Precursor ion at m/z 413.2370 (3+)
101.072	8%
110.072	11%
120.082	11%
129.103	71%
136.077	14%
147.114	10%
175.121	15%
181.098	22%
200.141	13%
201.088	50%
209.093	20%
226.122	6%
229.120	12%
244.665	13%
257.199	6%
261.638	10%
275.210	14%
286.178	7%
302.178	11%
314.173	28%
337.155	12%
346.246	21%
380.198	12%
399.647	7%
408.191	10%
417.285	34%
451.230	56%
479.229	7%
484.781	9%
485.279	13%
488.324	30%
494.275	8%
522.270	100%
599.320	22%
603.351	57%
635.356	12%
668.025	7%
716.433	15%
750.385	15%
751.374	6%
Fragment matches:
ion	m/z
b6+	522.270
y1-H2O+	129.103
y6+	603.351
b5+	451.230
y4+	417.285
y5+	488.324
internal T[-18.0106]P	181.098
y3+	346.246
b8+	750.385
y7+	716.433
y2+	275.210
y10-NH3++	485.279
internal AK	200.141
y5++	244.665
b7+	635.356
b4+	380.198
internal LD	229.120
y6++	302.178
y1+	147.114
y10-H2O++	484.781
a6+	494.275
imm(Q)	101.072
y2-H2O+	257.199
internal PQ	226.122
Putative peptide: AT[-18.0106]PQAALDAAAKK
Reliability: 0.75
Close rivals: anything else [0.25]
Precursor neutral mass: 1236.689 Da

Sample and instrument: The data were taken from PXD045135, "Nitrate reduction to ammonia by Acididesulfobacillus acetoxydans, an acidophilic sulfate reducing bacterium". Taxonomy: Acididesulfobacillus acetoxydans. Recorded for this sample: strain: DSM 29876; material: cells; medium: anoxic basal medium with glycerol and yeast extract; time: mid-exponential phase; treatment: sulfate as electron acceptor (20 mM sulfate). Digested with trypsin. Fragmentation by HCD; spectra measured on Orbitrap Exploris 480.